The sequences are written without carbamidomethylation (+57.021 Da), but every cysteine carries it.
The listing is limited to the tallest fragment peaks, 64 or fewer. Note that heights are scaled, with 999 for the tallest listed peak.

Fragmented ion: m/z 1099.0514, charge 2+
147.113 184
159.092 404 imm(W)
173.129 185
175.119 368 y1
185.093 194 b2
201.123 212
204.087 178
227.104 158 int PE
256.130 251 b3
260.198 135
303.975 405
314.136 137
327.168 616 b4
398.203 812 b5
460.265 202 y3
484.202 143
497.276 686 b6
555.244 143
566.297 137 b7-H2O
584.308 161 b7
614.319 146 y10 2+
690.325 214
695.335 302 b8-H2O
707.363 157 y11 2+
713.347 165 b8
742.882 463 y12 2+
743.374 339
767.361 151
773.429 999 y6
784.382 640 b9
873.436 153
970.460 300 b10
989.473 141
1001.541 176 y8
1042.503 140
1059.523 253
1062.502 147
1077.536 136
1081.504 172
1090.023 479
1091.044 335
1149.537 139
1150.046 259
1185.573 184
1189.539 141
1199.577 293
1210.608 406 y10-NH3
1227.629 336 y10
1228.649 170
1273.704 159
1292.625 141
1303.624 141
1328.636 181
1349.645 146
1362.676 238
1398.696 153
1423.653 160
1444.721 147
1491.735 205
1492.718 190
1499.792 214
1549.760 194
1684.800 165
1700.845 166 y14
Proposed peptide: (ac)-AAAAAVSEAWPELDLAERER
ID confidence: 0.99
Alternative assignments: none close
Mods: acetylation on the N-terminus
Precursor mass error: +3.2 ppm
Bonds covered: 13 of 19
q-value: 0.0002
Organism: Bos taurus

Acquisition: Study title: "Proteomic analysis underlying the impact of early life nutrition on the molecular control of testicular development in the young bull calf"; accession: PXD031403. Sample species: Bos taurus. Sample details: material: testes parenchyma. Protease: trypsin. Note that the data were acquired on Q Exactive with HCD fragmentation.